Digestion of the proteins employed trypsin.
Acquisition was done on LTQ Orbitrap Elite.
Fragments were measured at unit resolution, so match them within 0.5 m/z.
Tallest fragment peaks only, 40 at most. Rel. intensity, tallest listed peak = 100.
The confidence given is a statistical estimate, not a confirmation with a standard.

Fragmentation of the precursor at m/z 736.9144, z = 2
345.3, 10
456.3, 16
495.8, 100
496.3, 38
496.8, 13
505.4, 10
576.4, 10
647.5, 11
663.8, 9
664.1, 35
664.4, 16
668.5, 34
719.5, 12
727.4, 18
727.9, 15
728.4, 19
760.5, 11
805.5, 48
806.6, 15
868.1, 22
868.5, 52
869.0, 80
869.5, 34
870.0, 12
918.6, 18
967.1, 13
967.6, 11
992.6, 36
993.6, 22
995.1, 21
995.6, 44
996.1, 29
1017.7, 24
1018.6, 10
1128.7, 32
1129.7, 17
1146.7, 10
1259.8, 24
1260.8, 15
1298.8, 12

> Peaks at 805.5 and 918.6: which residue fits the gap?
gap=113.1; residue=leucine or isoleucine (L/I); residue mass=113.1

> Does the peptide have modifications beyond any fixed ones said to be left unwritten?
No, nothing to report.

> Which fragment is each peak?
* 345.3 = y3
* 456.3 = b4
* 668.5 = b6
* 727.9 = precursor-H2O^2
* 805.5 = y7
* 806.6 = y7 iso1
* 918.6 = y8
* 1017.7 = y9
* 1018.6 = y9 iso1
* 1128.7 = b10
* 1129.7 = b10 iso1
* 1146.7 = y10
* 1259.8 = y11
* 1260.8 = y11 iso1
* 1298.8 = b12

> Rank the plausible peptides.
- GRIEVLPYAEVAR (confident)

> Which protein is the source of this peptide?
CBS domain-containing protein (BAE30_15765, A0A1E7YRX3), residues 118 to 130 (not unique: other genes encoding it, 1).

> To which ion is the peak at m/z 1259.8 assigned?
mz=1259.8; ion=y11; description=the last 11 residues (IEVLPYAEVAR), charge 1+

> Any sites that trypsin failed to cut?
The count is 1, after R2.

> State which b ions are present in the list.
b4, b6, b10 and b12.